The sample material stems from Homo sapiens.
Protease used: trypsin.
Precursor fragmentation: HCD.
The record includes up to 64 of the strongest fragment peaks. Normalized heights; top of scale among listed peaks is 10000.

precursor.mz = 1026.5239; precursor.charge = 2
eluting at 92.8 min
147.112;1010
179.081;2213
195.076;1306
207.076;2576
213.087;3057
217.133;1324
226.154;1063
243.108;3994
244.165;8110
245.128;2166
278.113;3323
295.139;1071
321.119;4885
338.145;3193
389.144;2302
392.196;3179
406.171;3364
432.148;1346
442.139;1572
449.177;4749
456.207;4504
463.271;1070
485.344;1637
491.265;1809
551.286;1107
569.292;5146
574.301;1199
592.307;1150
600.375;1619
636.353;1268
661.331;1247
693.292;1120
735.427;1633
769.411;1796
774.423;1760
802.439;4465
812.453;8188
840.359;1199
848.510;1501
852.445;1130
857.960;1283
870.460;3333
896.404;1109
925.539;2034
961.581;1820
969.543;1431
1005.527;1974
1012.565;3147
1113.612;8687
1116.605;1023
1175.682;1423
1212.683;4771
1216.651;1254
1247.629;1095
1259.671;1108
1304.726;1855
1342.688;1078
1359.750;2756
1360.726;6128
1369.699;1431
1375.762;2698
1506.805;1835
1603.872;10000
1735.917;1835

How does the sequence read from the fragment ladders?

The 2+ precursor at m/z 1026.5239 corresponds to a neutral mass of 2051.033 Da.

y series from the C-terminal end, starting value H2O + H+ (19.018):
y1 147.112: +128.094 = K
y2 244.165: +97.053 = P
y4 485.344: +241.179 = a gap, perhaps K + L/I
y5 600.375: +115.031 = D
y7 812.453: +212.078 = a gap, perhaps D + P
y8 925.539: +113.086 = L/I
y9 1012.565: +87.026 = S
y10 1113.612: +101.047 = T
y11 1212.683: +99.071 = V
y12 1359.750: +147.067 = F
y13 1506.805: +147.055 = F
y14 1603.872: +97.067 = P
Difference between MH+ and the last y ion: 448.17 = residues not identified by this step

Stepping through the b ions from the N-terminus, beginning from a proton (1.007):
b1 207.076: +206.069 = Y with the terminal +43.01
b2 321.119: +114.043 = N
b3 449.177: +128.058 = Q
b5 693.292: +244.115 = a gap, perhaps F + P, or L/I + M
b6 840.359: +147.067 = F

Result: [+43.0058]-YNQPFFVTSL[gap 212.078]D[gap 241.179]PK, incomplete where a mass is shown. L is written for L/I.

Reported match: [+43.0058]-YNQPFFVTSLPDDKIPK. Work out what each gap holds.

PD accounts for the 212.078 gap (calc. 212.080).
KI accounts for the 241.179 gap (calc. 241.179).
Whole peptide: calculated 2051.036 Da, measured 2051.033.

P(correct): 0.99
Annotation: {"147.112": "y1", "244.165": "y2", "485.344": "y4", "600.375": "y5", "812.453": "y7", "925.539": "y8", "463.271": "y8++", "1012.565": "y9", "1113.612": "y10", "1212.683": "y11", "1359.750": "y12", "1506.805": "y13", "1603.872": "y14", "802.439": "y14++", "207.076": "b1", "321.119": "b2", "449.177": "b3", "693.292": "b5", "840.359": "b6", "226.154": "y2-H2O", "857.960": "y15-NH3++", "432.148": "b3-NH3", "179.081": "a1", "213.087": "int. PD", "217.133": "int. PF-CO", "243.108": "int. NQ", "245.128": "int. PF", "392.196": "int. PFF", "456.207": "int. PDDK", "491.265": "int. PFFV", "569.292": "int. PDDKI"}